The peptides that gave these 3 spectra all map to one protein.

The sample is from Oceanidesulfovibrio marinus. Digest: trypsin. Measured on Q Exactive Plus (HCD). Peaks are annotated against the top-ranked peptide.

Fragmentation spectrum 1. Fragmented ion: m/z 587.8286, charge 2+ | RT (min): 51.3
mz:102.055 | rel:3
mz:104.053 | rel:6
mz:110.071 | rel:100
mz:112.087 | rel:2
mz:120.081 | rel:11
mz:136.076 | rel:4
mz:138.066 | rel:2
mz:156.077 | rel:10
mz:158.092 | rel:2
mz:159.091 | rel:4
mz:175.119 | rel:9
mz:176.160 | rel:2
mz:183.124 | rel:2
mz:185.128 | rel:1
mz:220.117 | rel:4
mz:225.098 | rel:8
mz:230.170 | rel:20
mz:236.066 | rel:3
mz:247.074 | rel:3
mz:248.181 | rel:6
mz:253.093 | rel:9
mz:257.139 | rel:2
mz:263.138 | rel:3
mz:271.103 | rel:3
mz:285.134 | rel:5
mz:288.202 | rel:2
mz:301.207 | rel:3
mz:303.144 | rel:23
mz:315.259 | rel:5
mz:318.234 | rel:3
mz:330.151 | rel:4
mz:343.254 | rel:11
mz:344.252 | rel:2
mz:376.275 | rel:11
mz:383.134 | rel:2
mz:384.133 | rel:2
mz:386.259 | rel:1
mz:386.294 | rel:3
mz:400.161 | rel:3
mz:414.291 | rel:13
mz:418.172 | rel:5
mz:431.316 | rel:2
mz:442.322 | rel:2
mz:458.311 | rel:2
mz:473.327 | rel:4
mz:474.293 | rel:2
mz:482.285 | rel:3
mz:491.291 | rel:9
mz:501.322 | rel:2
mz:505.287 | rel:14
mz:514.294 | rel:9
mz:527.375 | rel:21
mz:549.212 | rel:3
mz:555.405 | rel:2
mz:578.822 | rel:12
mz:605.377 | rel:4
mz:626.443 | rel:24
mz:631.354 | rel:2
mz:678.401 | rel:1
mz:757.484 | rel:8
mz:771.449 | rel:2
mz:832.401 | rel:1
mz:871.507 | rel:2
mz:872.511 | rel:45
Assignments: 110.071 [H immonium], 872.511 [b6], 626.443 [b4], 303.144 [y2], 527.375 [b3], 230.170 [intact tag], 505.287 [b7^2+], 414.291 [b2], 578.822 [prec-H2O^2+], 120.081 [F immonium], 343.254 [b1], 253.093 [int. DH], 757.484 [b5], 225.098 [int. DH-CO], 104.053 [M immonium], 285.134 [y2-H2O], 315.259 [a1], 418.172 [y3], 549.212 [y4], 247.074 [int. MD], 386.294 [a2], 400.161 [y3-H2O], 384.133 [int. MDH], 185.128 [int. AL], 832.401 [y7]
Best match: [TMT6plex]-IALVMDHF (confidence 0.99)

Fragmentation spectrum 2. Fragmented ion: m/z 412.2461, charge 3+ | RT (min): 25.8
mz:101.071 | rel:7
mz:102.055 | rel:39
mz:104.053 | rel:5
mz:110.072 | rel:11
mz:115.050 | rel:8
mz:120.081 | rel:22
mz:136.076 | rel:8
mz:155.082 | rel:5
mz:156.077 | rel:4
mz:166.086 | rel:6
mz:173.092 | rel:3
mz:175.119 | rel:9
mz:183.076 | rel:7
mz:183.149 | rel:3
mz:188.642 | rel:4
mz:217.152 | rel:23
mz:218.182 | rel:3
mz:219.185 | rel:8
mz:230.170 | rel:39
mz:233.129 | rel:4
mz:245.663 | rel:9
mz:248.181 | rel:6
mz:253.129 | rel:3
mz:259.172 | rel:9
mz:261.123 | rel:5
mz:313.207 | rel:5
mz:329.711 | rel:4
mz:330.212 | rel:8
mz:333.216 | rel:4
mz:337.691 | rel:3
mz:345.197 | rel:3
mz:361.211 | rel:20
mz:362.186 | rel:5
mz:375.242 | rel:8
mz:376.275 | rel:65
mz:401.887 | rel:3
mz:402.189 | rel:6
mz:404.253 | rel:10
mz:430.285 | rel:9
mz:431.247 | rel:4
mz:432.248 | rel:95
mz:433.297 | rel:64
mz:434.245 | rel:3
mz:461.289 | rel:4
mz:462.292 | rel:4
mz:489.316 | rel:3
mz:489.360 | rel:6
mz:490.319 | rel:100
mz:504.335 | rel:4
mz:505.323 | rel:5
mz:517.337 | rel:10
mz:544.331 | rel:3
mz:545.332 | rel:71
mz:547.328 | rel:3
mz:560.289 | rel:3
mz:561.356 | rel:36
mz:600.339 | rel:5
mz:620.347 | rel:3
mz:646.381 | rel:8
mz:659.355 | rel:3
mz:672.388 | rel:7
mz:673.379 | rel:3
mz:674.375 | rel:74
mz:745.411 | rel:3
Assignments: 490.319 [y3], 432.248 [b2], 674.375 [b4], 545.332 [b3], 376.275 [y1], 433.297 [y2], 230.170 [intact tag], 102.055 [E immonium], 561.356 [y4], 217.152 [y2^2+], 361.211 [b1], 517.337 [a3], 404.253 [a2], 245.663 [y3^2+], 115.050 [int. GG], 646.381 [a4], 672.388 [y5-H2O], 104.053 [M immonium], 188.642 [y1^2+], 333.216 [a1], 544.331 [y4-NH3], 745.411 [b5]
Best match: [TMT6plex]-MAIEAGGK[TMT6plex] (confidence 0.99)

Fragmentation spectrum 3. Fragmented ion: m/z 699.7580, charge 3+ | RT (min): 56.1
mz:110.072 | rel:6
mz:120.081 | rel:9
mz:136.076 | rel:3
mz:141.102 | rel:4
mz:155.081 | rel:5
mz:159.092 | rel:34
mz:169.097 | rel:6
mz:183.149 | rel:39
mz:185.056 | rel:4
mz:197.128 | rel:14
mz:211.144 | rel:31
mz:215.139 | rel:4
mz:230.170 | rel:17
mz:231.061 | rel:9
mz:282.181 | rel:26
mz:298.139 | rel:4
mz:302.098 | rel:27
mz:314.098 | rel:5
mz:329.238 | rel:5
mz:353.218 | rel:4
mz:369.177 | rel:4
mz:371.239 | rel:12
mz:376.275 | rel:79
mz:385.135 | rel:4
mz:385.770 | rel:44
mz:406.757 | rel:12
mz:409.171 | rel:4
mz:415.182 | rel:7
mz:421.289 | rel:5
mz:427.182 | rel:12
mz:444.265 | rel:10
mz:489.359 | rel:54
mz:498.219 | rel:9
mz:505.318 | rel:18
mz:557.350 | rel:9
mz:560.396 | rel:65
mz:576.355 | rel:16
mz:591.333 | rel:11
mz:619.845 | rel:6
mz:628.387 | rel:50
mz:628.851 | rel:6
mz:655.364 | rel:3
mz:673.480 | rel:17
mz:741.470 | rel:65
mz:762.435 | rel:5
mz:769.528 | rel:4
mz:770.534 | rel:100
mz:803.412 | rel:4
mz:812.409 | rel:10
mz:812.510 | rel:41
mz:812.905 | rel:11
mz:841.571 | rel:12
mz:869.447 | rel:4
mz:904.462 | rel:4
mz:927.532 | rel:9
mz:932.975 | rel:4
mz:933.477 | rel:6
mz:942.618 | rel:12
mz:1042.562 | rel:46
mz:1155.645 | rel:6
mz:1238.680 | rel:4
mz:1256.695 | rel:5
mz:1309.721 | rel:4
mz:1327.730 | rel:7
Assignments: 770.534 [y5], 376.275 [y1], 741.470 [b5], 560.396 [y3], 489.359 [y2], 628.387 [b4], 1042.562 [b8], 385.770 [y5^2+], 812.510 [b6], 183.149 [int. PL-CO], 211.144 [int. PL], 302.098 [int. AN[Deamidated]D], 282.181 [int. APL], 230.170 [intact tag], 673.480 [y4], 197.128 [int. IT-H2O], 942.618 [y7], 841.571 [y6], 444.265 [b2], 557.350 [b3], 231.061 [int. N[Deamidated]D], 927.532 [b7], 1327.730 [b11], 415.182 [int. LAN[Deamidated]D], 1155.645 [b9], 169.097 [int. AP], 421.289 [y6^2+], 329.238 [b1], 1256.695 [b10], 1238.680 [b10-H2O], 215.139 [int. IT], 353.218 [int. APLA], 141.102 [int. AP-CO], 1309.721 [b11-H2O]
Best match: [TMT6plex]-VDLALAN[Deamidated]DITAPLAIK[TMT6plex] (confidence 0.99)

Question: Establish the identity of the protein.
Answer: 3-isopropylmalate dehydratase large subunit (leuC, A0A6P1ZH56).

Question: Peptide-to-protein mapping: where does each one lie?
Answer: VDLALANDITAPLAIK (29-44), IALVMDHF (60-67), MAIEAGGK (217-224).

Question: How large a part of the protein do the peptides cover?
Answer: Covered residues: 32/419 (8%).